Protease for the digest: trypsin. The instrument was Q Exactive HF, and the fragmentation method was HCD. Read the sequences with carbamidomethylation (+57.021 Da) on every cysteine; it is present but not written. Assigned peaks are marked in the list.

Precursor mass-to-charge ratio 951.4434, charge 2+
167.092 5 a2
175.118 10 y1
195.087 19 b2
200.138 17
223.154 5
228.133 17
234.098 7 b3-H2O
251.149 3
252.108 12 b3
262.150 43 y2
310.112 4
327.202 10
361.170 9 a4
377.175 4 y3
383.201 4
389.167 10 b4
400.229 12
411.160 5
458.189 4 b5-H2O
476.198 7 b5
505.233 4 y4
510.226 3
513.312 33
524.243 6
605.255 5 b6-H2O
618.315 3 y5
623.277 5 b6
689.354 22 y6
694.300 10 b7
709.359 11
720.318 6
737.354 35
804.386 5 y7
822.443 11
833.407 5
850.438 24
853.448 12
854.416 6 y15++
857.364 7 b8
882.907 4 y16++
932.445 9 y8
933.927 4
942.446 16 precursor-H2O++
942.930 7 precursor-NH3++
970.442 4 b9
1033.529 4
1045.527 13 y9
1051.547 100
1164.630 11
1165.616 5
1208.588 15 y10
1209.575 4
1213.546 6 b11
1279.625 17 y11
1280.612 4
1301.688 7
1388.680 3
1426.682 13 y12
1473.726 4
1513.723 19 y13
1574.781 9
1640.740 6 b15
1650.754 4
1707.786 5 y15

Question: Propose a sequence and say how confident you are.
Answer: HGGHSFAYLQDALQDSR (confident)
Probably mixed in: NLVTGDHIPTPQDLPQR, 2+, precursor 950.99. Ions: 228.133 (b2), 327.202 (b3), 400.229 (y3), 513.312 (y4), 737.354 (b7), 850.438 (b8), 853.448 (y7), 1051.547 (y9), 1164.630 (y10), 1301.688 (y11), 1388.680 (b13), 1574.781 (y14)